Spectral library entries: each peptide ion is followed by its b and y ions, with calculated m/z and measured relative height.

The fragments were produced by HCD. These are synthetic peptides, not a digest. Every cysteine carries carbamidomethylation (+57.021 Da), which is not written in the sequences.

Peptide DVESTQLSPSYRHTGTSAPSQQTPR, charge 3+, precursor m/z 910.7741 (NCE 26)
215.103	21	b_2
272.172	5	y_2
344.145	21	b_3
407.214	4	y_7++
431.177	7	b_4
660.284	8	b_6
684.337	3	y_13++
750.857	4	b_13++
762.387	6	y_14++
773.368	12	b_7
801.381	12	b_14++
813.421	21	y_7
843.919	4	y_15++
860.400	7	b_8
887.435	7	y_16++
923.932	4	b_17++
935.961	85	y_17++
957.452	4	b_9
959.451	9	b_18++
971.490	8	y_9
979.477	100	y_18++
1036.019	50	y_19++
1100.049	28	y_20++
1129.560	7	y_11
1150.573	17	y_21++
1194.089	22	y_22++
1230.607	8	y_12
1258.610	17	y_23++

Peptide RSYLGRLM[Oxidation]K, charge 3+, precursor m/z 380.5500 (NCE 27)
147.113	17	y_1
244.140	11	b_2
260.648	1	b_4++
294.148	3	y_2
310.681	2	y_5++
367.209	56	b_6++
407.204	100	b_3
423.751	46	b_7++
448.755	2	y_7++
492.271	6	y_8++
497.269	71	b_8++
520.288	8	b_4
563.333	1	y_4
577.309	4	b_5
620.355	23	y_5
733.439	5	y_6
896.502	1	y_7
983.534	2	y_8

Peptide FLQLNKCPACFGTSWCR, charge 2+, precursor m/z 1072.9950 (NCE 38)
175.119	17	y_1
261.160	33	b_2
335.150	4	y_2
389.218	50	b_3
502.302	4	b_4
521.229	4	y_3
608.261	8	y_4
709.309	3	y_5
766.330	17	y_6
904.471	4	b_7
913.398	14	y_7
1144.466	11	y_9
1241.519	100	y_10
1401.550	34	y_11
1529.645	5	y_12
1643.688	4	y_13

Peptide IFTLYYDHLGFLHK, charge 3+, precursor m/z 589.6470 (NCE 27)
147.113	3	y_1
261.160	18	b_2
284.172	5	y_2
362.207	7	b_3
397.256	2	y_3
426.248	3	y_7++
483.761	1	y_8++
544.324	1	y_4
565.293	8	y_9++
601.346	8	y_5
646.825	34	y_10++
703.367	20	y_11++
714.430	5	y_6
753.891	100	y_12++
810.914	1	b_13++
827.425	38	y_13++
851.489	6	y_7
966.516	5	y_8
1129.579	8	y_9
1223.609	3	b_10
1292.642	7	y_10
1370.678	2	b_11
1405.726	1	y_11

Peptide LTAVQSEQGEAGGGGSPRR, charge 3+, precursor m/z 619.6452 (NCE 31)
175.119	9	y_1
215.139	19	b_2
286.176	9	b_3
385.245	5	b_4
500.750	11	y_11++
564.779	16	y_12++
629.300	17	y_13++
672.816	77	y_14++
736.845	97	y_15++
786.380	45	y_16++
821.898	100	y_17++
872.422	38	y_18++
1043.500	4	b_10

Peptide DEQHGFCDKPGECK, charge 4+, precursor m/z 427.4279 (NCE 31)
147.113	16	y_1
245.077	15	b_2
295.634	38	y_5++
307.143	29	y_2
331.809	8	y_8+++
359.681	16	y_6++
417.195	24	y_7++
436.186	3	y_3
445.525	23	y_11+++
488.212	10	y_12+++
493.208	21	y_4
497.210	53	y_8++
531.226	4	y_13+++
570.744	5	y_9++
590.260	100	y_5
599.255	32	y_10++
667.784	11	y_11++
714.284	4	b_6
718.355	19	y_6
833.382	5	y_7